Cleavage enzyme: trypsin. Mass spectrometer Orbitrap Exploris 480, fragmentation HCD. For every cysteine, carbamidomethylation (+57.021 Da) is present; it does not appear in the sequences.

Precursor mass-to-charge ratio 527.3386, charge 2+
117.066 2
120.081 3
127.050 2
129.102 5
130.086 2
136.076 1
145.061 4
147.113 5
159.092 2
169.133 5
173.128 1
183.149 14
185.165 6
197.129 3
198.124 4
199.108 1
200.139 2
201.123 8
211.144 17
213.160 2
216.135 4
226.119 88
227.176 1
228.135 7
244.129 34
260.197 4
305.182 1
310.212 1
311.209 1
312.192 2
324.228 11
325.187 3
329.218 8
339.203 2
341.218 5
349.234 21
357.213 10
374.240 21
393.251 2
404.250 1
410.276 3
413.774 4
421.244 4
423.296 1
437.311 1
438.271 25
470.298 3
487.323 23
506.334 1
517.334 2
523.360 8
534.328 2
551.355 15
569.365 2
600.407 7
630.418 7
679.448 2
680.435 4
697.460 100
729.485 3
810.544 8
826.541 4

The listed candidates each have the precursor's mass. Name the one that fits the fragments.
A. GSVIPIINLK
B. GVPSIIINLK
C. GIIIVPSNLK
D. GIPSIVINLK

Answer: A
Count the b and y ions that match: 12 for A, 6 for B, 4 for C and 5 for D.

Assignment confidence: very strong
Labelled peaks:
  117.066 a(2)
  127.050 b(2)-H2O
  129.102 y(1)-H2O
  130.086 y(1)-NH3
  145.061 b(2)
  147.113 y(1)
  183.149 internal IP-CO
  185.165 internal VI-CO
  200.139 internal IN-CO
  211.144 internal IP
  213.160 internal VI
  216.135 a(3)
  226.119 b(3)-H2O
  227.176 internal II
  228.135 internal IN
  244.129 b(3)
  260.197 y(2)
  310.212 internal VIP
  324.228 internal IPI
  329.218 a(4)
  339.203 b(4)-H2O
  341.218 internal IIN
  349.234 y(6)++
  357.213 b(4)
  374.240 y(3)
  423.296 internal VIPI
  437.311 internal IPII
  438.271 internal PIIN
  470.298 y(4)-NH3
  487.323 y(4)
  551.355 internal PIINL
  600.407 y(5)
  680.435 b(7)
  697.460 y(6)
  810.544 y(7)